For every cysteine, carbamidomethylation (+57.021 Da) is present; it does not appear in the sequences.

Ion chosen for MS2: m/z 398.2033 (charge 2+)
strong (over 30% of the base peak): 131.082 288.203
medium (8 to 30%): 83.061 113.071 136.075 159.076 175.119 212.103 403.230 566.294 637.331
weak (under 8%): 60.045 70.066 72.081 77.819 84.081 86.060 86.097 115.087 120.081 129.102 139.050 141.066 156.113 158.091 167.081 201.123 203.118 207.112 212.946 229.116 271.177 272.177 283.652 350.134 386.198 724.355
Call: ASAYDIR [almost certain]
Mods: none; Precursor error: -0.3 ppm; Measured neutral mass: 794.392 Da; Order not shown by the fragments: none
Peaks accounted for: y1 175.119 | y2 288.203 | y3 403.230 | y4 566.294 | y4++ 283.652 | y5 637.331 | y6 724.355 | b2 159.076 | y1-NH3 158.091 | y2-NH3 271.177 | b2-H2O 141.066 | b3-H2O 212.103 | a2 131.082 | int DI-CO 201.123 | int DI 229.116 | int AYD 350.134 | S immonium 60.045 | L/I immonium 86.097 | Y immonium 136.075

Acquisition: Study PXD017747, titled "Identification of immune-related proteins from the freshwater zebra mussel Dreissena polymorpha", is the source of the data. Organism(s): Dreissena polymorpha. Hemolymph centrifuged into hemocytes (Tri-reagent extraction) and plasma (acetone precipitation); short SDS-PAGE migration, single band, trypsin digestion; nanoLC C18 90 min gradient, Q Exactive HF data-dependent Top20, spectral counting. Digestion was done with trypsin. The measurements were made on Q Exactive HF.